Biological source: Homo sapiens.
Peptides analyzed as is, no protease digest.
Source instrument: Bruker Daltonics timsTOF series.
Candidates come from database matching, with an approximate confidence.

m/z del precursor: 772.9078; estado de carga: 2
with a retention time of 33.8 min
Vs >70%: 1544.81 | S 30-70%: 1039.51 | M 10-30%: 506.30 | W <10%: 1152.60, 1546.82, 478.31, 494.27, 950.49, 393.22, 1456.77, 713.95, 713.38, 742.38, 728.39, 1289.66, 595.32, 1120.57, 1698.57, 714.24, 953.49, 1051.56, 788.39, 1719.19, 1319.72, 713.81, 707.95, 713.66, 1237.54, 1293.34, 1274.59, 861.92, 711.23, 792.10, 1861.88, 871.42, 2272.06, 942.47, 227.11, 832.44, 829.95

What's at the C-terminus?
It is alanine (A).

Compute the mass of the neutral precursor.
First m/z − 1.00728, then × 2: 1543.801 Da.

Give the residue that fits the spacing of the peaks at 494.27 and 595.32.
For a gap of 101.05, the match is threonine (T), with residue mass 101.05.

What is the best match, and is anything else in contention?
LAAHLPAEFTPAVHA, 0.99

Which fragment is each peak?
1544.81 → prec
1039.51 → y10
506.30 → b5
1152.60 → y11
478.31 → a5
494.27 → y5
950.49 → b9
393.22 → b4
742.38 → y7
728.39 → b14^2+
1289.66 → y12
595.32 → y6
1051.56 → b10
871.42 → y8
942.47 → y9
227.11 → y2

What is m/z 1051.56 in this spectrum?
m/z 1051.56 is due to b10, that is, the first 10 residues (LAAHLPAEFT), charge 1+.

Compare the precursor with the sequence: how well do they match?
The calculated m/z comes out at 772.9146, for an error of -8.8 ppm.

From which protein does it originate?
Hemoglobin subunit alpha (HBA1, P69905), residues 110 to 124.